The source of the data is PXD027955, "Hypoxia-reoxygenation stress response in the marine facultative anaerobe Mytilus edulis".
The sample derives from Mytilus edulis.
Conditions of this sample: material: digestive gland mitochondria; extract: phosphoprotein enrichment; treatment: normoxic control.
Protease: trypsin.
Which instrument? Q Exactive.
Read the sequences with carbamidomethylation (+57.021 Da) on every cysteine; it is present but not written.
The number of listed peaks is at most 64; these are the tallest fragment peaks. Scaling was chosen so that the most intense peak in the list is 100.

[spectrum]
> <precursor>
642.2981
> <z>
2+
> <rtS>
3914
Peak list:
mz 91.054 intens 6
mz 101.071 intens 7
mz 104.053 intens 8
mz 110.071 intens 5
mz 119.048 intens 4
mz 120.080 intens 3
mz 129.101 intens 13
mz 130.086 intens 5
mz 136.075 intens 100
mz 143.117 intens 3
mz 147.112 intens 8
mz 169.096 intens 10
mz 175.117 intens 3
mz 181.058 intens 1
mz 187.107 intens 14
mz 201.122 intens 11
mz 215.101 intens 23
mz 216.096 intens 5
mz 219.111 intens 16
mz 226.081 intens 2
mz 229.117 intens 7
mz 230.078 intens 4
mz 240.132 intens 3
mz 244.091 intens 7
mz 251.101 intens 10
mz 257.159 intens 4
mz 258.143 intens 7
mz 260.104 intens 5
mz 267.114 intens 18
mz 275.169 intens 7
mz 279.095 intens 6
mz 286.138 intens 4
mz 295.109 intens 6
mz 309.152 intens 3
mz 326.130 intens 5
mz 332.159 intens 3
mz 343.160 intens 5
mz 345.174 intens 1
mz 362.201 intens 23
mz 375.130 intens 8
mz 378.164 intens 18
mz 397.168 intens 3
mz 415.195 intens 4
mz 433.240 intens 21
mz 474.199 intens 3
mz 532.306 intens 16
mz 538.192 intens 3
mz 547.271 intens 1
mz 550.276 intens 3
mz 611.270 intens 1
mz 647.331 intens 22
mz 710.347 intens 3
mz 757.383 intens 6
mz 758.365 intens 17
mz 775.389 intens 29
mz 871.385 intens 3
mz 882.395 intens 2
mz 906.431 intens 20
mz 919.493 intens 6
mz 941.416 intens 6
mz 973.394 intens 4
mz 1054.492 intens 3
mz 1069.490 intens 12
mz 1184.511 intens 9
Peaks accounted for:
147.11 y(1)
275.17 y(2)
362.20 y(3)
433.24 y(4)
532.31 y(5)
647.33 y(6)
775.39 y(7)
906.43 y(8)
1069.49 y(9)
1184.51 y(10)
215.10 b(2)
378.16 b(3)
129.10 y(1)-H2O
130.09 y(1)-NH3
257.16 y(2)-H2O
258.14 y(2)-NH3
345.17 y(3)-NH3
757.38 y(7)-H2O
758.37 y(7)-NH3
187.11 a(2)
216.10 int(SQ)
244.09 int(QD)
251.10 int(DY-CO)
260.10 int(MQ)
267.11 int(YM-CO)
279.10 int(DY)
286.14 int(DVA)
295.11 int(YM)
343.16 int(QDV)
375.13 int(MQD)
474.20 int(MQDV)
538.19 int(DYMQ)
101.07 immonium Q
104.05 immonium M
136.08 immonium Y
Best match: VDYMQDVASQK, confident
Precursor mass error: -3.7 ppm
Share of listed intensity explained: 79%
Bond coverage: 10 of 10
Protein match: Guanine nucleotide-binding protein G(s) subunit alpha (MEDL_2526, A0A8S3PWI3)
Protein positions: 114-124
Observed mass: 1282.582 Da
Residues whose order the peaks leave open: none